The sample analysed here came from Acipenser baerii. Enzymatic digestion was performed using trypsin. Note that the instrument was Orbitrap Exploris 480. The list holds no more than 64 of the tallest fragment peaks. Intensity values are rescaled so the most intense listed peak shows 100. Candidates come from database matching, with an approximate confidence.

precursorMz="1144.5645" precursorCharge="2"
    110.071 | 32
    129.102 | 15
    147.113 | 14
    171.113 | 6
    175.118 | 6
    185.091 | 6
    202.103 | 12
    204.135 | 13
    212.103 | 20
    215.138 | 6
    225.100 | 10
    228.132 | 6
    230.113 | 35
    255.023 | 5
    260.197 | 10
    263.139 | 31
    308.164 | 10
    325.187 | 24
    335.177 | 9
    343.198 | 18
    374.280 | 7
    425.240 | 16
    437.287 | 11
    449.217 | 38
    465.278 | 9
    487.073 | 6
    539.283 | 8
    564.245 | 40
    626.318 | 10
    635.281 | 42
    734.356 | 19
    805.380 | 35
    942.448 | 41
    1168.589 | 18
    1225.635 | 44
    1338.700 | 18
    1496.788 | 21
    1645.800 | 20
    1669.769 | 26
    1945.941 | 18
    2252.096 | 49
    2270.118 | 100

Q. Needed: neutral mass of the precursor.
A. Computed: 2287.114 Da. Method: (m/z − 1.00728) × 2.

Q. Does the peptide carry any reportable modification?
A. Yes. On the peptide: methylthio (MMTS) blocking on C7 and deamidation on N18.

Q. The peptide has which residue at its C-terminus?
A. Lysine (K).

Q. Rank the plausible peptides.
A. QTIVNSC(mmts)GTIGLLHAVAN(deam)NMGK (prob. 98%)

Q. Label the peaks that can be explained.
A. 110.071 (Imm-H), 129.102 (y(1)-H2O), 147.113 (y(1)), 171.113 (IG internal), 204.135 (y(2)), 212.103 (b(2)-H2O), 215.138 (TI internal), 230.113 (b(2)), 325.187 (b(3)-H2O), 335.177 (y(3)), 343.198 (b(3)), 425.240 (b(4)-NH3), 449.217 (y(4)), 539.283 (b(5)-NH3), 564.245 (y(5)), 626.318 (b(6)-NH3), 635.281 (y(6)), 734.356 (y(7)), 805.380 (y(8)), 942.448 (y(9)), 1225.635 (y(12)), 1496.788 (y(15)), 1645.800 (y(16)), 1945.941 (y(19))